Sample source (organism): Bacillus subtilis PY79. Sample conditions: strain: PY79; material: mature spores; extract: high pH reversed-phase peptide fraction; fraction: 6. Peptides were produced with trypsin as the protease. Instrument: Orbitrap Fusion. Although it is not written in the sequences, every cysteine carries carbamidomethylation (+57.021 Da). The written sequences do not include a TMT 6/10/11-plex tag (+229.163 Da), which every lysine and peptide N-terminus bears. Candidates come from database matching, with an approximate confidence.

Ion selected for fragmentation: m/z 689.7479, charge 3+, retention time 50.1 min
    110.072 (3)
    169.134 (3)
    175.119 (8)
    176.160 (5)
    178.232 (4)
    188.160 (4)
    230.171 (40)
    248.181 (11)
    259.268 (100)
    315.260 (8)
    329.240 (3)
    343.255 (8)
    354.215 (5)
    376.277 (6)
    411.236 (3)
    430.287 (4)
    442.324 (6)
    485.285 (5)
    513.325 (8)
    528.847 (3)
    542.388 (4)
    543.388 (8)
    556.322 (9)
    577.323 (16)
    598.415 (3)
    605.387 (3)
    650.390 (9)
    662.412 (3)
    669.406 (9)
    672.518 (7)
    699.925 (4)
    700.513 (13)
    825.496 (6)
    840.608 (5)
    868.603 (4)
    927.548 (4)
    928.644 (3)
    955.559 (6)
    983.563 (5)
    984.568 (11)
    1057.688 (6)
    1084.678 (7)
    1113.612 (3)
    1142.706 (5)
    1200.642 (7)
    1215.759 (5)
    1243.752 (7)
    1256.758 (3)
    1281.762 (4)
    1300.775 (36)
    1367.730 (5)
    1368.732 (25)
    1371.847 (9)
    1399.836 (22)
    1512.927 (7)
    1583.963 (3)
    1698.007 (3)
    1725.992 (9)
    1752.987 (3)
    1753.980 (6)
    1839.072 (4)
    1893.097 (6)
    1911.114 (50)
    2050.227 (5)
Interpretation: LKPASEGTGVIAGGPVR
Conf.: firm, 99%
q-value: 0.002 | From protein: Small ribosomal subunit protein uS5 (rpsE, P21467) | Protein positions: 96-112 | Protein's organism: Bacillus subtilis | Precursor neutral mass: 2066.222 Da | Residues whose order the peaks leave open: P3-A4, S5-E6, G7-T8, G13-V16
Peak labels:
* 175.119 = y1
* 485.285 = y5
* 556.322 = y6
* 669.406 = y7
* 825.496 = y9
* 983.563 = y11
* 1367.730 = y15
* 343.255 = b1
* 700.513 = b2
* 868.603 = b4
* 1084.678 = b6
* 650.390 = b9^2
* 699.925 = b10^2
* 354.215 = y3-NH3
* 411.236 = y4-NH3
* 1281.762 = b9-H2O
* 315.260 = a1
* 672.518 = a2
* 840.608 = a4
* 230.171 = tag ion